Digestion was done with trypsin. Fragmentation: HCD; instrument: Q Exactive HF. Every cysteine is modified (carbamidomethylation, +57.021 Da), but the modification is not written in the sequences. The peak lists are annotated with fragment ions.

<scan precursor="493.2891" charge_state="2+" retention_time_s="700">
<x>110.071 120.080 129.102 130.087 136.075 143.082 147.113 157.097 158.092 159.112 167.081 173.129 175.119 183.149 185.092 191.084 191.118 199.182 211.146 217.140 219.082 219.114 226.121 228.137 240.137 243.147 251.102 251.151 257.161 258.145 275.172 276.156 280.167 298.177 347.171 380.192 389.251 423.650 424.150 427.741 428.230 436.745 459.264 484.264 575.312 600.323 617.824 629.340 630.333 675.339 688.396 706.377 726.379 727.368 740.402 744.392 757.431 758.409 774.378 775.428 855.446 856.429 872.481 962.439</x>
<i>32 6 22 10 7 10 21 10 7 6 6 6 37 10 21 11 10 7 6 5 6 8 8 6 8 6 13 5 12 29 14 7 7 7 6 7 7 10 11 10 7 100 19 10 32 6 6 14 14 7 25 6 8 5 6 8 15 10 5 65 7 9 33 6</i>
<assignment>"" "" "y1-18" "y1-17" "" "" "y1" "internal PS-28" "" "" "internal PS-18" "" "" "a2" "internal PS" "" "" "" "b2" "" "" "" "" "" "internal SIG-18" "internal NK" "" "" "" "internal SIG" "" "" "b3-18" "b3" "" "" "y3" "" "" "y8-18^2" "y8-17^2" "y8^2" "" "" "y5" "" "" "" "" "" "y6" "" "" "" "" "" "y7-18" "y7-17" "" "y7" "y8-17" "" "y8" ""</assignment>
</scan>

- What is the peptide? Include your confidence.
  IPSIGENKK
Match probability: 0.99

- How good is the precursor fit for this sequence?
  The theoretical value, m/z 493.2875, yields a relative error of +3.3 ppm.